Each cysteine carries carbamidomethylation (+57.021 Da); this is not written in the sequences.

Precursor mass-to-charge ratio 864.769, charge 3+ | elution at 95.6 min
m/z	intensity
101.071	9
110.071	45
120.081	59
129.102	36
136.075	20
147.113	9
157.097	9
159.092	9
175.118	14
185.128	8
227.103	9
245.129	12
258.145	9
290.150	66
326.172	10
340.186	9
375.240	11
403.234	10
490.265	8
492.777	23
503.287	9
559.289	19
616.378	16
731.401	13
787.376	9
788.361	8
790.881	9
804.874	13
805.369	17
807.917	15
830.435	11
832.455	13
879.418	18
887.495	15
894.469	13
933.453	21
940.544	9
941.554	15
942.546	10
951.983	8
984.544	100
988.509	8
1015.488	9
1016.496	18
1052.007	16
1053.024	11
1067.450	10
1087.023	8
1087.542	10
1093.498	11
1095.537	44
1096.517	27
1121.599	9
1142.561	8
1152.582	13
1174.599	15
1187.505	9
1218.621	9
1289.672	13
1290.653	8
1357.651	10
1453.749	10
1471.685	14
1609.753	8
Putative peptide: AAFLSAEDKNFYNHPGVDLTGLGR 99%
PTMs: none
Intensity explained: 63%
Cleavages seen: 15 of 23
Neutral mass: 2591.285 Da
Order not shown by the fragments: A1-F3, N10-Y12, G16-V17, T20-G23
Annotation:
101.071	9	?
110.071	45	Imm-H
120.081	59	Imm-F
129.102	36	GV-CO internal
136.075	20	Imm-Y
147.113	9	?
157.097	9	GV internal
159.092	9	?
175.118	14	y1
185.128	8	?
227.103	9	?
245.129	12	?
258.145	9	?
290.150	66	b3
326.172	10	?
340.186	9	?
375.240	11	a4
403.234	10	b4
490.265	8	b5
492.777	23	y10++
503.287	9	y5
559.289	19	?
616.378	16	y6
731.401	13	y7
787.376	9	b8-H2O
788.361	8	?
790.881	9	?
804.874	13	b14++
805.369	17	b8
807.917	15	?
830.435	11	?
832.455	13	?
879.418	18	?
887.495	15	y9
894.469	13	y16++
933.453	21	b9
940.544	9	?
941.554	15	?
942.546	10	?
951.983	8	y17++
984.544	100	y10
988.509	8	?
1015.488	9	?
1016.496	18	y18++
1052.007	16	y19++
1053.024	11	?
1067.450	10	?
1087.023	8	b20-H2O++
1087.542	10	?
1093.498	11	?
1095.537	44	y20++
1096.517	27	?
1121.599	9	y11
1142.561	8	?
1152.582	13	?
1174.599	15	?
1187.505	9	?
1218.621	9	y12-NH3
1289.672	13	?
1290.653	8	?
1357.651	10	b12
1453.749	10	?
1471.685	14	b13
1609.753	8	?

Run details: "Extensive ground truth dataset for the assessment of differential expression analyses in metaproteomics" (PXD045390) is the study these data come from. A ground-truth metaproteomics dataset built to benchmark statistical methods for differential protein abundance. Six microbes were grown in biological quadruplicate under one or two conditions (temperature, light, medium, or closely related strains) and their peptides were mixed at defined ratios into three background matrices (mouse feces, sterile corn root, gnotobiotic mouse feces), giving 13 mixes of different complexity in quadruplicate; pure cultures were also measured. Digestion was done with trypsin. The measurements used Orbitrap Exploris 480 as the mass spectrometer and HCD for fragmentation.